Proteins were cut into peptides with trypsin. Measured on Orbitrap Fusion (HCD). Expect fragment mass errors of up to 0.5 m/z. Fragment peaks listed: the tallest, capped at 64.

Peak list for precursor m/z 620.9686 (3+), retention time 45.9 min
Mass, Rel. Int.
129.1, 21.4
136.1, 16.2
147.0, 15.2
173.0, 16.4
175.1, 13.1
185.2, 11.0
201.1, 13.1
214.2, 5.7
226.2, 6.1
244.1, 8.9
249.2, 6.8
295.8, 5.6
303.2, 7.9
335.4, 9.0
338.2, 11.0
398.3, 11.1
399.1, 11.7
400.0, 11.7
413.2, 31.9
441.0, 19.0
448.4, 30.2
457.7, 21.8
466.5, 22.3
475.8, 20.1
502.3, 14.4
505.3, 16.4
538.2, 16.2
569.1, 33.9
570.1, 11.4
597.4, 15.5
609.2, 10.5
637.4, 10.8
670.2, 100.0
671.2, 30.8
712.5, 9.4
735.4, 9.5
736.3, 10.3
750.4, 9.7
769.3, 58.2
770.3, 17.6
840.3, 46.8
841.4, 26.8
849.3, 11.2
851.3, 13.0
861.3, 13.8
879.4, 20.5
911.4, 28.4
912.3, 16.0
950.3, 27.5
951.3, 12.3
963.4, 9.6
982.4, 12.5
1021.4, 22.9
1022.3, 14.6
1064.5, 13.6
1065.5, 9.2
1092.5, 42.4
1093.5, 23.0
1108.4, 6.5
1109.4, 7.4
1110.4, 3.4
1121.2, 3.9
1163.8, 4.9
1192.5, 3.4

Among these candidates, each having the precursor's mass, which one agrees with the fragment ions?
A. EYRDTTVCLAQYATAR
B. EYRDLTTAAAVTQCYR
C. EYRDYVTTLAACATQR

B
b and y ions matched to peaks: 1 for A, 15 for B and 2 for C.

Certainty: almost certain, 99%
Peak annotations: y5 = 670.2 | y6 = 769.3 | y7 = 840.3 | b10 = 1092.5 | y4 = 569.1 | y5 isotope = 671.2 | y8 = 911.4 | b8 = 950.3 | y7 isotope = 841.4 | b10 isotope = 1093.5 | b9 = 1021.4 | b7 = 879.4 | b8++ = 475.8 | y3 = 441.0 | y6 isotope = 770.3 | immonium Y = 136.1 | y8 isotope = 912.3 | b9 isotope = 1022.3 | b9-H2O++ = 502.3 | b7-H2O = 861.3 | y1 = 175.1 | a7 = 851.3 | y9 = 982.4 | b8 isotope = 951.3 | y4 isotope = 570.1 | y2 = 338.2